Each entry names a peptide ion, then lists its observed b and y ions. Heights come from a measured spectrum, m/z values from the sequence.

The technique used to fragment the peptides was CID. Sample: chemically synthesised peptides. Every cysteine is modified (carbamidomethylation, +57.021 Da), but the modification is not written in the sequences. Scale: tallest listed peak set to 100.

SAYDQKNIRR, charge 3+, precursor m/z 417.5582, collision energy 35
1) 159.076|6 [b2]
2) 166.114|1 [y2++]
3) 175.119|1 [y1]
4) 222.656|1 [y3++]
5) 279.677|1 [y4++]
6) 322.140|2 [b3]
7) 331.220|1 [y2]
8) 343.725|1 [y5++]
9) 347.164|1 [b6++]
10) 407.754|33 [y6++]
11) 437.167|6 [b4]
12) 444.304|1 [y3]
13) 465.267|27 [y7++]
14) 538.778|2 [b9++]
15) 546.799|100 [y8++]
16) 558.347|1 [y4]
17) 565.225|1 [b5]
18) 582.318|4 [y9++]
19) 686.442|1 [y5]
20) 693.320|1 [b6]
21) 920.447|1 [b8]

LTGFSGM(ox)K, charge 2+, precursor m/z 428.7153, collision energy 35
1) 147.113|1 [y1]
2) 215.139|30 [b2]
3) 272.160|1 [b3]
4) 294.148|1 [y2]
5) 321.649|1 [y6++]
6) 351.170|5 [y3]
7) 372.173|6 [y7++]
8) 419.229|8 [b4]
9) 438.202|8 [y4]
10) 506.261|1 [b5]
11) 563.282|1 [b6]
12) 585.270|4 [y5]
13) 642.292|100 [y6]
14) 710.318|1 [b7]
15) 743.339|15 [y7]

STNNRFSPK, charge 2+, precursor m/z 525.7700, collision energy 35
1) 147.113|1 [y1]
2) 189.087|5 [b2]
3) 244.166|42 [y2]
4) 287.141|1 [b5++]
5) 303.130|1 [b3]
6) 317.687|2 [y5++]
7) 331.198|8 [y3]
8) 374.709|1 [y6++]
9) 404.191|8 [b7++]
10) 417.173|4 [b4]
11) 431.730|16 [y7++]
12) 452.717|8 [b8++]
13) 478.266|12 [y4]
14) 482.254|15 [y8++]
15) 573.274|11 [b5]
16) 634.367|4 [y5]
17) 720.342|14 [b6]
18) 748.410|5 [y6]
19) 807.374|100 [b7]
20) 862.453|12 [y7]
21) 904.427|10 [b8]
22) 963.501|1 [y8]

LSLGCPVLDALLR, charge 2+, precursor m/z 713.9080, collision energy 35
1) 201.123|1 [b2]
2) 288.203|2 [y2]
3) 314.207|1 [b3]
4) 371.229|2 [b4]
5) 400.255|4 [y7++]
6) 401.287|3 [y3]
7) 448.782|2 [y8++]
8) 472.324|6 [y4]
9) 528.797|10 [y9++]
10) 531.260|10 [b5]
11) 557.308|1 [y10++]
12) 587.351|10 [y5]
13) 613.850|23 [y11++]
14) 628.312|1 [b6]
15) 657.366|5 [y12++]
16) 700.435|9 [y6]
17) 727.381|1 [b7]
18) 799.504|2 [y7]
19) 840.465|2 [b8]
20) 896.556|100 [y8]
21) 955.492|3 [b9]
22) 1026.529|1 [b10]
23) 1056.587|11 [y9]
24) 1113.609|18 [y10]
25) 1139.613|1 [b11]
26) 1226.693|2 [y11]
27) 1252.697|1 [b12]
28) 1313.725|1 [y12]

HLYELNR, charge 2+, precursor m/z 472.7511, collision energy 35
1) 175.119|2 [y1]
2) 251.150|67 [b2]
3) 266.148|1 [y4++]
4) 272.132|1 [b4++]
5) 289.162|1 [y2]
6) 347.680|1 [y5++]
7) 385.695|1 [b6++]
8) 402.246|10 [y3]
9) 404.222|1 [y6++]
10) 414.214|5 [b3]
11) 531.289|18 [y4]
12) 543.256|6 [b4]
13) 656.340|2 [b5]
14) 694.352|100 [y5]
15) 770.383|2 [b6]
16) 807.436|37 [y6]

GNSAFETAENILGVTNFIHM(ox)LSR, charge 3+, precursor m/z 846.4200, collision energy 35
1) 259.104|1 [b3]
2) 262.151|1 [y2]
3) 330.141|2 [b4]
4) 330.168|2 [y5++]
5) 375.235|1 [y3]
6) 460.245|4 [y7++]
7) 477.209|3 [b5]
8) 517.266|1 [y8++]
9) 522.270|1 [y4]
10) 606.252|3 [b6]
11) 617.324|1 [y10++]
12) 645.835|6 [y11++]
13) 659.329|2 [y5]
14) 702.377|6 [y12++]
15) 707.299|3 [b7]
16) 758.919|3 [y13++]
17) 772.413|2 [y6]
18) 778.337|3 [b8]
19) 815.940|9 [y14++]
20) 880.462|32 [y15++]
21) 907.379|2 [b9]
22) 915.980|41 [y16++]
23) 919.482|1 [y7]
24) 966.504|81 [y17++]
25) 1008.495|1 [b19++]
26) 1021.422|1 [b10]
27) 1031.025|100 [y18++]
28) 1033.525|2 [y8]
29) 1104.560|59 [y19++]
30) 1134.506|2 [b11]
31) 1134.572|2 [y9]
32) 1138.554|4 [b21++]
33) 1140.078|34 [y20++]
34) 1182.070|1 [b22++]
35) 1183.594|14 [y21++]
36) 1233.641|1 [y10]
37) 1240.616|1 [y22++]
38) 1247.590|1 [b12]
39) 1290.662|1 [y11]
40) 1304.612|1 [b13]
41) 1403.680|1 [b14]
42) 1403.746|1 [y12]
43) 1504.728|1 [b15]
44) 1618.771|1 [b16]
45) 1630.873|1 [y14]
46) 1878.923|1 [b18]